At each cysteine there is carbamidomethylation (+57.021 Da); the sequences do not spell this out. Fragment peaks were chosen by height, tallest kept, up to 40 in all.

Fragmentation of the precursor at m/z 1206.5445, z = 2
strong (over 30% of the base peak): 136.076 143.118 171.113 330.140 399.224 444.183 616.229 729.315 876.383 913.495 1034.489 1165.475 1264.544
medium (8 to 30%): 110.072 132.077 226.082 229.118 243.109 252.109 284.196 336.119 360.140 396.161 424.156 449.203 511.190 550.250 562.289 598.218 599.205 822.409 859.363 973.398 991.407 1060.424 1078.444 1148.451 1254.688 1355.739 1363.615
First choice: GILDYTEEQVVSSDFIGDNHSS
Conf.: almost certain
PTMs: none; Elemental formula: C103H154N26O41; Calculated monoisotopic mass: 2411.0765 Da; Precursor mass error: -0.8 ppm; Bonds covered: 14 of 21; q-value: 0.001; Termini: one end was not made by the enzyme
Peak assignments:
330.14  y3 +HSS
444.18  y4 +N
616.23  y6 +GD
729.32  y7 +I
876.38  y8 +F
991.41  y9 +D
1078.44  y10 +S
1165.48  y11 +S
1264.54  y12 +V
1363.62  y13 +V
171.11  b2 +GI
284.20  b3 +L
399.22  b4 +D
562.29  b5 +Y
598.22  y6-H2O
599.21  y6-NH3
859.36  y8-NH3
973.40  y9-H2O
1060.42  y10-H2O
1148.45  y11-NH3
143.12  a2
229.12  internal-LD
252.11  internal-NH
360.14  internal-TEE
424.16  internal-GDNH
110.07  immonium H
136.08  immonium Y

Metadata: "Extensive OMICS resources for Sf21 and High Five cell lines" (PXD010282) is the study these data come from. Organisms in this study: Spodoptera frugiperda and Trichoplusia ni. Recorded for this sample: strain: Sf21; material: cells; extract: tryptic peptides, high pH reversed-phase prefractionated; method: MaxQuant Andromeda peak list, HCD FTMS. The digest was prepared with trypsin. The peak lists were processed by MaxQuant, which moves fragments of known charge to their 1+ m/z.